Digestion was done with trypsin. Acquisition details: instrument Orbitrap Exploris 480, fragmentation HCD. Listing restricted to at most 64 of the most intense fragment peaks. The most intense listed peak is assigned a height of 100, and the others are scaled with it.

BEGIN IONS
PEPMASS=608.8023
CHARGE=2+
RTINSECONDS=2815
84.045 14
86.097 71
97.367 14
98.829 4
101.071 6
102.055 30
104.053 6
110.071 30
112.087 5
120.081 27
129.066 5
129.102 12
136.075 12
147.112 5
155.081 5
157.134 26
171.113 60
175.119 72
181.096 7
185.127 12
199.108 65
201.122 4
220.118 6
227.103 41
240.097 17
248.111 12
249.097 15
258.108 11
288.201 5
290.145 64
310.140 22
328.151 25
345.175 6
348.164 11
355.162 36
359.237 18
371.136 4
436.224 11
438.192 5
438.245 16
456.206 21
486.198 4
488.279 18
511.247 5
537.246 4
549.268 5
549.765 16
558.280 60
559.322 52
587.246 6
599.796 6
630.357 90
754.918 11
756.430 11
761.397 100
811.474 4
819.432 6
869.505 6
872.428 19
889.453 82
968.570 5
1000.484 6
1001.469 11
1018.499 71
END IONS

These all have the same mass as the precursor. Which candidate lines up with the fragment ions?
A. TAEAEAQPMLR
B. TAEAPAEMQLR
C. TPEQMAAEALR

Answer: C, TPEQMAAEALR.

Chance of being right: 99%
Fragment assignments:
y7+ 761.40
y6+ 630.36
y8+ 889.45
y1+ 175.12
Imm-L/I 86.10
y9+ 1018.50
b2+ 199.11
a2+ 171.11
y10++ 558.28
y5+ 559.32
int PE 227.10
int PEQ 355.16
Imm-E 102.06
int AL-CO 157.13
b3+ 328.15
b3-H2O+ 310.14
b4+ 456.21
y8-NH3+ 872.43
y3+ 359.24
y4+ 488.28
int EQ-H2O 240.10
y10-NH3++ 549.77
Imm-E-H2O 84.05
int AL 185.13
int EQ 258.11
y9-NH3+ 1001.47
y8-H2O++ 436.22
b2-H2O+ 181.10
y9-H2O+ 1000.48
Imm-M 104.05
b5+ 587.25
Imm-Q 101.07
precursor-H2O++ 599.80
y10-H2O++ 549.27
y2+ 288.20
Imm-R-NH3 112.09
b4-H2O+ 438.19
int PEQM 486.20